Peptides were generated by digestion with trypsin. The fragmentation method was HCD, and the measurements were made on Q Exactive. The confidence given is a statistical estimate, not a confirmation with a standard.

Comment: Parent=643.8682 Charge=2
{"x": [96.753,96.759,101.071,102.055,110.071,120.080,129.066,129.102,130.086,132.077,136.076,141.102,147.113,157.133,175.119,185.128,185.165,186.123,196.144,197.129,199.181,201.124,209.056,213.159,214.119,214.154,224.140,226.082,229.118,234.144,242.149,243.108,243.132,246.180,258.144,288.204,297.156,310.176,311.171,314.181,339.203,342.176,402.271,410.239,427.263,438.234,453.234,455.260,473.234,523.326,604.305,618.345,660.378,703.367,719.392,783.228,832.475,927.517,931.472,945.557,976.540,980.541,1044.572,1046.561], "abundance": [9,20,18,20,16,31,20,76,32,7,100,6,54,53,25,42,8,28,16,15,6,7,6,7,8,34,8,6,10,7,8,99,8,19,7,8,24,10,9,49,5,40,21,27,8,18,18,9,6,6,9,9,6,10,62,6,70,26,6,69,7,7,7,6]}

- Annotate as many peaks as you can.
  * 147.11 = y1
* 246.18 = y2
* 402.27 = y4
* 618.35 = y6
* 719.39 = y7
* 832.48 = y8
* 945.56 = y9
* 129.07 = b2
* 243.11 = b3
* 342.18 = b4
* 455.26 = b5
* 129.10 = y1-H2O
* 130.09 = y1-NH3
* 226.08 = b3-NH3
* 438.23 = b5-NH3
* 101.07 = a2
* 314.18 = a4
* 427.26 = a5
* 102.06 = immonium E

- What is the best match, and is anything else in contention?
  1. AGNVLLTSEGVVK (0.99)

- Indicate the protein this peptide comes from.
  non-specific serine/threonine protein kinase (TRIADDRAFT_30095, B3S6A2, Trichoplax adhaerens), residues 151 to 163.

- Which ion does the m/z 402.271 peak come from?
  mz=402.271; ion=y4; description=the last 4 residues (GVVK), charge 1+